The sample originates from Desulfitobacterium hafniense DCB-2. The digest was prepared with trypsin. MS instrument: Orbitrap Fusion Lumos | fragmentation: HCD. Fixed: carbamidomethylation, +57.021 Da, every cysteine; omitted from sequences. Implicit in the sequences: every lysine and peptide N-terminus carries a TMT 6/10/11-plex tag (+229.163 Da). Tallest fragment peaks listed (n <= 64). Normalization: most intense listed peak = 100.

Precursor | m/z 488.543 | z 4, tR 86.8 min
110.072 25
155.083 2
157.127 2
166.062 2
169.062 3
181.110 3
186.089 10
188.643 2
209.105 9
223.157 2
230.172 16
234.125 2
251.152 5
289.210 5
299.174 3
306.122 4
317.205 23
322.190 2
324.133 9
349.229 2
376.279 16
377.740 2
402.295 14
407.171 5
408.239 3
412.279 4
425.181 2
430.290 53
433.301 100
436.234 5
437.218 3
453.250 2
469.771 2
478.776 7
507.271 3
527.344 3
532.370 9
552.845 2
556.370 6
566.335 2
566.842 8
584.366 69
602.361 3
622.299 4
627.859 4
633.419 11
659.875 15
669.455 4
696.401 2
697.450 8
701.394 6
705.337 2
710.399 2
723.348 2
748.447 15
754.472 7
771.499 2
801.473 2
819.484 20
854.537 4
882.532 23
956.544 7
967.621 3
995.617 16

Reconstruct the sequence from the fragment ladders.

Precursor (4+) at m/z 488.543: neutral mass 1950.143 Da.

y-ion ladder, read starting at the C-terminus, from H2O plus a proton (19.018):
y1 376.279: +357.261 = K(+229.16)
y2 433.301: +57.022 = G
y3 532.370: +99.069 = V
y4 633.419: +101.049 = T
y5 748.447: +115.028 = D
y6 819.484: +71.037 = A
y7 956.544: +137.060 = H
The gap from the last y ion to the whole peptide (MH+) is 994.61, which corresponds to a stretch of undetermined residues

Series: b; read from: N-terminus; start: a proton (1.007):
b1 317.205: +316.198 = S with the terminal +229.16
b2 430.290: +113.085 = L/I
b3 527.344: +97.054 = P
b4 584.366: +57.022 = G
b5 697.450: +113.084 = L/I
b6 754.472: +57.022 = G
b7 882.532: +128.060 = Q
b8 995.617: +113.085 = L/I

Record: peptide SLPGLGQIHADTVGK, matched; mass 1950.130 Da, calculated. The mass differences alone cannot distinguish L from I.

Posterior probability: 99%
Fragment matches: 110.072 = immonium H, 155.083 = internal PG, 181.110 = internal HA-CO, 186.089 = internal GQ, 188.643 = y1++, 209.105 = internal HA, 223.157 = internal IH-CO, 230.172 = whole tag, 251.152 = internal IH, 289.210 = a1, 299.174 = internal LGQ, 317.205 = b1, 322.190 = internal IHA, 324.133 = internal HAD, 376.279 = y1, 402.295 = a2, 412.279 = b2-H2O, 425.181 = internal HADT, 430.290 = b2, 433.301 = y2, 436.234 = internal GQIH, 437.218 = internal IHAD, 453.250 = internal PGLGQ, 469.771 = y7-H2O++, 478.776 = y7++, 527.344 = b3, 532.370 = y3, 556.370 = a4, 566.335 = internal PGLGQI, 566.842 = b9++, 584.366 = b4, 602.361 = b10++, 627.859 = y10++, 633.419 = y4, 659.875 = b11++, 669.455 = a5, 697.450 = b5, 701.394 = b12-H2O++, 710.399 = b12++, 748.447 = y5, 754.472 = b6, 801.473 = y6-H2O, 819.484 = y6, 854.537 = a7, 882.532 = b7, 956.544 = y7, 967.621 = a8, 995.617 = b8